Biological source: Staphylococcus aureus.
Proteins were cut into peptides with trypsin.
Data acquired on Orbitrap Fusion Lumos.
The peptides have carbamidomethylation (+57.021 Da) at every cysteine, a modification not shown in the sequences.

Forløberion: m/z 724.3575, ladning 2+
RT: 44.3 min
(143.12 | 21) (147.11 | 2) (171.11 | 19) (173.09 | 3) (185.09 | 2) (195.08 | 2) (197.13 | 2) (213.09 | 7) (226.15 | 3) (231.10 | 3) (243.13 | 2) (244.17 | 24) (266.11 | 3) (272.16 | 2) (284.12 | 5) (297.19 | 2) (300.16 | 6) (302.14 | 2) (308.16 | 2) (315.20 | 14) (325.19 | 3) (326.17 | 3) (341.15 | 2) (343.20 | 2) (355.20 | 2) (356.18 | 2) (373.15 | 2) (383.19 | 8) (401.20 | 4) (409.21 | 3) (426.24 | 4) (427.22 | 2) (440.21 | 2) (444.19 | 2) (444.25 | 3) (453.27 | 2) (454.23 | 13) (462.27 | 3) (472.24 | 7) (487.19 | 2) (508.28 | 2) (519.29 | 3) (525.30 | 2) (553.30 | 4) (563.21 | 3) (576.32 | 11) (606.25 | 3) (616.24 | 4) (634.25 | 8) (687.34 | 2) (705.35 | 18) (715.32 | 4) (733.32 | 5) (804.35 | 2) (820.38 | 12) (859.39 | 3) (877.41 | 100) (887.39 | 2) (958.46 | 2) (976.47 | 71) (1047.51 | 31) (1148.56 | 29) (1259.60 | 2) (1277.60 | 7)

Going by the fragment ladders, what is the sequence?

From precursor m/z 724.3575 and charge 2+, the neutral mass comes to 1446.700 Da.

The y-ion series, read from the C-terminus, with a start of 19.018 (water plus a proton):
y1 147.11: +128.09 = K
y2 244.17: +97.06 = P
y3 315.20: +71.03 = A
y4 462.27: +147.07 = F
y5 519.29: +57.02 = G
y6 576.32: +57.03 = G
y7 705.35: +129.03 = E
y8 820.38: +115.03 = D
y9 877.41: +57.03 = G
y10 976.47: +99.06 = V
y11 1047.51: +71.04 = A
y12 1148.56: +101.05 = T
y13 1277.60: +129.04 = E
Subtracting the last y ion from MH+: 170.11 = a mass that would fit A + V, or G + L/I

b ions read from the N-terminal end; the starting point is a proton (1.007):
b2 171.11: +170.10 = a mass that would fit A + V, or G + L/I
b3 300.16: +129.05 = E
b4 401.20: +101.04 = T
b5 472.24: +71.04 = A

Together the steps give (170.10 Da)ETAVGDEGGFAPK, with each open stretch written as its mass.

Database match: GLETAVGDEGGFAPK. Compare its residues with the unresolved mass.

170.10: GL, 170.106 by calculation
Peptide mass: 1446.699 Da (calculated).

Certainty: near certain, 99%
Annotation: 147.11 y1, 244.17 y2, 315.20 y3, 462.27 y4, 519.29 y5, 576.32 y6, 705.35 y7, 820.38 y8, 877.41 y9, 976.47 y10, 1047.51 y11, 1148.56 y12, 1277.60 y13, 171.11 b2, 300.16 b3, 401.20 b4, 472.24 b5, 226.15 y2-H2O, 297.19 y3-H2O, 859.39 y9-H2O, 958.46 y10-H2O, 1259.60 y13-H2O, 383.19 b4-H2O, 454.23 b5-H2O, 553.30 b6-H2O, 143.12 a2, 272.16 a3, 444.25 a5, 173.09 TA internal, 213.09 ET-H2O internal, 231.10 ET internal, 243.13 LE internal, 284.12 ETA-H2O internal, 302.14 ETA internal